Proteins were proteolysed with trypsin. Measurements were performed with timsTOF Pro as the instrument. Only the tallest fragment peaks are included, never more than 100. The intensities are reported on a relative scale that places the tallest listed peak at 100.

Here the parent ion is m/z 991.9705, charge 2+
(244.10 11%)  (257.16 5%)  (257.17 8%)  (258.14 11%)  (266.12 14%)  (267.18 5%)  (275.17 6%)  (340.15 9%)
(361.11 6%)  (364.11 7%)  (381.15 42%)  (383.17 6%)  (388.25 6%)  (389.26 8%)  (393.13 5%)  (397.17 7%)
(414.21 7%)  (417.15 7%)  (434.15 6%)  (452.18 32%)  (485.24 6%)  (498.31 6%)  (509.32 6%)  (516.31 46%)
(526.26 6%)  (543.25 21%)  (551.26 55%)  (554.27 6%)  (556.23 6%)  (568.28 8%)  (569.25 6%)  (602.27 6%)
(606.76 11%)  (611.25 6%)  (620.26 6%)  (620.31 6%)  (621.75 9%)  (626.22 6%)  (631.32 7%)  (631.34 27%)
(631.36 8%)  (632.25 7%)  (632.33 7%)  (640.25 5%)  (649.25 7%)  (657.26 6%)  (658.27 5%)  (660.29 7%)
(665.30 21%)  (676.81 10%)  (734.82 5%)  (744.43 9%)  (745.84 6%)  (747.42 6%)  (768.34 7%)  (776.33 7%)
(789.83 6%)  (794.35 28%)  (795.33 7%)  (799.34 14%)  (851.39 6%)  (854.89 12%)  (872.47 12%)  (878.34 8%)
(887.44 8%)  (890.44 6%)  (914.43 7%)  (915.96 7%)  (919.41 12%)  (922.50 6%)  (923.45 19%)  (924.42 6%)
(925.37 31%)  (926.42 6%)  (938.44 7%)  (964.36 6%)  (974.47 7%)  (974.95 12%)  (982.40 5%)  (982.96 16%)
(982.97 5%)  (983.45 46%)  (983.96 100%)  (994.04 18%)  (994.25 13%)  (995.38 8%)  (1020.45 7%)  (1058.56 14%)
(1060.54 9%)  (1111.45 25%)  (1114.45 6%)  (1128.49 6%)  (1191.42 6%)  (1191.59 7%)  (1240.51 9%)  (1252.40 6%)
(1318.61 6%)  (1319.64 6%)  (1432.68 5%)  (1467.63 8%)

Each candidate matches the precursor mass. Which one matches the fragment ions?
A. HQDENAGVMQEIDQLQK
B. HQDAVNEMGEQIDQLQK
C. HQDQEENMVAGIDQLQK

B (HQDAVNEMGEQIDQLQK). b and y ions matched in the spectrum: 12 for A, 23 for B and 14 for C.

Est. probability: 0.99
Peak annotations:
275.17 y2
516.31 y4
631.34 y5
744.43 y6
872.47 y7
1058.56 y9
1318.61 y11
1432.68 y12
923.45 y16^2
266.12 b2
381.15 b3
452.18 b4
551.26 b5
665.30 b6
794.35 b7
925.37 b8
982.40 b9
1111.45 b10
556.23 b10^2
620.26 b11^2
676.81 b12^2
1467.63 b13
854.89 b15^2
258.14 y2-17
914.43 y16-18^2
776.33 b7-18
611.25 b11-18^2
789.83 b14-17^2
982.96 precursor-18^2
983.45 precursor-17^2
485.24 internal QIDQ
983.96 precursor-17^2 13C